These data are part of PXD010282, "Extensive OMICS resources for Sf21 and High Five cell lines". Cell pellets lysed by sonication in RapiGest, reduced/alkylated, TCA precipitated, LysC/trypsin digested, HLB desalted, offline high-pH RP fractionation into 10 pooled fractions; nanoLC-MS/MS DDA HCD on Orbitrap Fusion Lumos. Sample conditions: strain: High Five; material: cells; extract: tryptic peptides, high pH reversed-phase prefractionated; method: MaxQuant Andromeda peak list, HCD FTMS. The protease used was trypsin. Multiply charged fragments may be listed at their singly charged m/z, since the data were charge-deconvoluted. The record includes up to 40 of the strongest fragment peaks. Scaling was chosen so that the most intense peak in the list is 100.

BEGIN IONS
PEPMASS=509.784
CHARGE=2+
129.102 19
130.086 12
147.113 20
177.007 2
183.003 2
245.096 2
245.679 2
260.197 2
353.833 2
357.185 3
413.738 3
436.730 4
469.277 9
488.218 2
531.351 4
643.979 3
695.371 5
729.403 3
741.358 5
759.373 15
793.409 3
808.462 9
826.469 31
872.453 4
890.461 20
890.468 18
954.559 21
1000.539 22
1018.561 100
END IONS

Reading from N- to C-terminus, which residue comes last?
Lysine [K].

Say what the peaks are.
1018.561 is precursor, 826.469 is y8-CH4SO, 147.113 is y1, 129.102 is y1-H2O, 890.468 is y8, 759.373 is b7, 130.086 is y1-NH3, 808.462 is b8-CH4SO, 741.358 is b7-H2O, 695.371 is b7-CH4SO, 531.351 is y5, 436.730 is b8++, 872.453 is b8, 793.409 is y7, 488.218 is b4, 260.197 is y2

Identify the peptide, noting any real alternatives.
1. KPM[Oxidation]DLGTIK 99%

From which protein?
Bromodomain-containing protein 3 isoform X1 (LOC118262292, A0A9R0EEM2, Spodoptera frugiperda), residues 99 to 107; number of other genes with the same peptide: 3.